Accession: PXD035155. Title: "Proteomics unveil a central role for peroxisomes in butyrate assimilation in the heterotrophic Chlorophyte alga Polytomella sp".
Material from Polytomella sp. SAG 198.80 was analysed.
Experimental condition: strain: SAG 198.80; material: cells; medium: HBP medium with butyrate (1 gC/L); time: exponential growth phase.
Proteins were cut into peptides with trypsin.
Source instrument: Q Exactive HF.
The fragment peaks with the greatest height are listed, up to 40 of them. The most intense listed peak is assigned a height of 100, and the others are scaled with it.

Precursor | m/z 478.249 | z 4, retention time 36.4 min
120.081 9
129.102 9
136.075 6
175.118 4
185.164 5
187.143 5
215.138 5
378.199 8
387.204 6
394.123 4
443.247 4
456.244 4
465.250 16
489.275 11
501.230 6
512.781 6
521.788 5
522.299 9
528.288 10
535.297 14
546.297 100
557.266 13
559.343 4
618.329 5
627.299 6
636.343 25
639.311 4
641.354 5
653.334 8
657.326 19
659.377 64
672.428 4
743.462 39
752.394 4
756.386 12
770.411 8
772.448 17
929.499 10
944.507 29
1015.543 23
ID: ITIDYDFLGVHTGPPHK
ID confidence: fairly high, 90%
Modified residues: none | Molecular formula: C89H132N22O25 | Source protein: Ribosomal protein L2 C-terminal domain-containing protein (PPAR00522_LOCUS12827, A0A7S0V433) | Residues: 86-102 | Neutral mass: 1908.967 Da
Peak identities: {"120.08": "immonium F", "129.10": "y1-H2O", "136.08": "immonium Y", "187.14": "a2", "215.14": "b2", "378.20": "y7-H2O²⁺", "387.20": "y7²⁺", "394.12": "internal-DYD", "443.25": "b4", "456.24": "y9-H2O²⁺", "465.25": "y9²⁺", "512.78": "y10-H2O²⁺", "521.79": "y10²⁺", "535.30": "y5", "618.33": "y6-H2O", "636.34": "y6", "929.50": "y9"}